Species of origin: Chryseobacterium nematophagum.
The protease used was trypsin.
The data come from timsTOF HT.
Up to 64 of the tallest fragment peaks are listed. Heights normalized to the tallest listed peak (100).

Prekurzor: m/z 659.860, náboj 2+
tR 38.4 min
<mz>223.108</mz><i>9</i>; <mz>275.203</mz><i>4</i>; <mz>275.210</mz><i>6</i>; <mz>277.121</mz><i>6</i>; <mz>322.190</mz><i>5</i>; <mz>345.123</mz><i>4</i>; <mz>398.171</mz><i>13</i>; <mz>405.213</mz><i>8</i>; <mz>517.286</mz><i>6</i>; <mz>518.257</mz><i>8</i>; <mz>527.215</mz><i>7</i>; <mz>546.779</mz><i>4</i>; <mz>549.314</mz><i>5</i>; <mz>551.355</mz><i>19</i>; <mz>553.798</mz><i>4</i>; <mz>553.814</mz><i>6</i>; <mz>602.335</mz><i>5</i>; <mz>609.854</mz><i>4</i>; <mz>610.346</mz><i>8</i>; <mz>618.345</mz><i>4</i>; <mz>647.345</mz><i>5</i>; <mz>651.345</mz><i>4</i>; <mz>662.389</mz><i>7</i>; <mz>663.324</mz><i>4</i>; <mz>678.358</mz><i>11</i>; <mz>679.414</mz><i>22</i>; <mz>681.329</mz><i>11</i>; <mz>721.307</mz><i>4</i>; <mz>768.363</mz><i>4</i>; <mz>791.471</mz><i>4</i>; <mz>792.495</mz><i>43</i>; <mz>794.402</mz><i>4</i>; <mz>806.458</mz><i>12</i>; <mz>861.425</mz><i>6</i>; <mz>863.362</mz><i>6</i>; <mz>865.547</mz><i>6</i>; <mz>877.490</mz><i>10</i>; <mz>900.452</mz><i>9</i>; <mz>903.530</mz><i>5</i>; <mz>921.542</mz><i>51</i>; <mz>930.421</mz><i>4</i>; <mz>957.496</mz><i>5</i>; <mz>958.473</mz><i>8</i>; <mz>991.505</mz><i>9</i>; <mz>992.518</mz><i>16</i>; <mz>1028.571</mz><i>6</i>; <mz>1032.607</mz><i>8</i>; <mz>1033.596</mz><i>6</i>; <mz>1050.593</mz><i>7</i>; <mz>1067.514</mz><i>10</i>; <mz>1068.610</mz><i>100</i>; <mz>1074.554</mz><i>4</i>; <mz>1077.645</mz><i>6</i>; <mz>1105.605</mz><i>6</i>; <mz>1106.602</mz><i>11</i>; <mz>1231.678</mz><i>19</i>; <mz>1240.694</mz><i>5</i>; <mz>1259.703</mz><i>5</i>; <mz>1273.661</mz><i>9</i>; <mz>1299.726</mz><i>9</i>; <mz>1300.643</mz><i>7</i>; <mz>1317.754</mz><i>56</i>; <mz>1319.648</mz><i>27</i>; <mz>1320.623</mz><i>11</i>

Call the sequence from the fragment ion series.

The precursor's neutral mass is 1317.705 Da, given m/z 659.860 and charge 2+.

y ions in order from the C-terminus, measured from water plus a proton (19.018):
y2 275.210: +256.192 = maybe K + K
y4 551.355: +276.145 = a gap that could be L/I + Y
y5 679.414: +128.059 = Q
y6 792.495: +113.081 = L/I
y7 921.542: +129.047 = E
y8 1068.610: +147.068 = F
y9 1231.678: +163.068 = Y
From: last y ion; to: whole peptide (MH+); difference: 87.03 = S

Reading the b ions from the N-terminus, with a proton (1.007) as the start:
b ion 398.171: +397.164 = an unassigned stretch
b ion 527.215: +129.044 = E
b ion 768.363: +241.148 = a gap that could be L/I + Q

Together the steps give SYFELQ{276.145}{256.192}, with each open stretch written as its mass. Leu and Ile weigh the same, so both are written L.

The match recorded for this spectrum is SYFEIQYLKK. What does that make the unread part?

YL accounts for the 276.145 gap (calc. 276.147).
KK accounts for the 256.192 gap (calc. 256.190).
Calculated mass 1317.697 Da; observed 1317.705 Da.

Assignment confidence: confident
Assigned peaks:
275.210,y2+
551.355,y4+
679.414,y5+
792.495,y6+
921.542,y7+
1068.610,y8+
1231.678,y9+
398.171,b3+
527.215,b4+
768.363,b6+
662.389,y5-NH3+
903.530,y7-H2O+
1050.593,y8-H2O+
223.108,a2+
651.345,p-NH3++
277.121,internal FE
405.213,internal IQY
Likely also present: VILDAKENIFR, charge 2, m/z 659.38; its peaks: y2+ 322.190, y4+ 549.314, y5+ 678.358, y6+ 806.458, y7+ 877.490, y8+ 992.518, y9+ 1105.605